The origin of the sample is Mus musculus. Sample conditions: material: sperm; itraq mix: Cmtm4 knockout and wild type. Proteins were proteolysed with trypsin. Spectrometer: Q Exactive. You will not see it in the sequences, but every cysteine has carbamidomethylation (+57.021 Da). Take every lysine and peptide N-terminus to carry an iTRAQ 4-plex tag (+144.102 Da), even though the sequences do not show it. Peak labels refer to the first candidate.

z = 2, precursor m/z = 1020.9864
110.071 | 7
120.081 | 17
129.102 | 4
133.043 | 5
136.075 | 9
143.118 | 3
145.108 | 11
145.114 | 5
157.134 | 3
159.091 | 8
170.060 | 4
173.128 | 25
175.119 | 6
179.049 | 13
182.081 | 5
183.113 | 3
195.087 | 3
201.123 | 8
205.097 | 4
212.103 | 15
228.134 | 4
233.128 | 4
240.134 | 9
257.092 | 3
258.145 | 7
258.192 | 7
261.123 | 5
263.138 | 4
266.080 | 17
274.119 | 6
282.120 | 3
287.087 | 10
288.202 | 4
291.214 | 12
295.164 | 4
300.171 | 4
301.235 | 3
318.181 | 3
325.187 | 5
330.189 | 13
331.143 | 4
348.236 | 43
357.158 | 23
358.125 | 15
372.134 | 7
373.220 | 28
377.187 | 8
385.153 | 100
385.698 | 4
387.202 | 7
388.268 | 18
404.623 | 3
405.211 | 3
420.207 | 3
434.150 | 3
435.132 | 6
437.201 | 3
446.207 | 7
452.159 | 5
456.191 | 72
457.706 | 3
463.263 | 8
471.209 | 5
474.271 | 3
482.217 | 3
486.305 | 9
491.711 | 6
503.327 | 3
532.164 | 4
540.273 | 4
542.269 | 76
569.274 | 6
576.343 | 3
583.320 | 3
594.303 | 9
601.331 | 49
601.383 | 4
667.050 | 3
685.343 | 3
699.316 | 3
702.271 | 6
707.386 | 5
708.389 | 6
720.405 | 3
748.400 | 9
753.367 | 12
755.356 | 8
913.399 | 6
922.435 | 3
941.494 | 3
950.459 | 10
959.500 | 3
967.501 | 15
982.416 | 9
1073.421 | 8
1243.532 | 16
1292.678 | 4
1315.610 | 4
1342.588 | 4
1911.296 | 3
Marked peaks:
542.269: b4
120.081: imm(F)
1243.532: b10
330.189: b2
753.367: b6
145.108: whole tag
136.075: imm(Y)
1073.421: b8
913.399: b7
182.081: y1
133.043: imm(C(cam))
1342.588: b11
295.164: y2
Peptide: ANPDPNCCLGVFGLSLY (0.99)
Chemical formula: C87[13C]3H137N22[15N]O27S2
Calculated mass: 2039.9567 Da
Bond coverage: 9 of 16
Source protein: Transformer-2 protein homolog beta (Tra2b, P62996)
Precursor neutral mass: 2039.958 Da
Specificity: one end was not made by the enzyme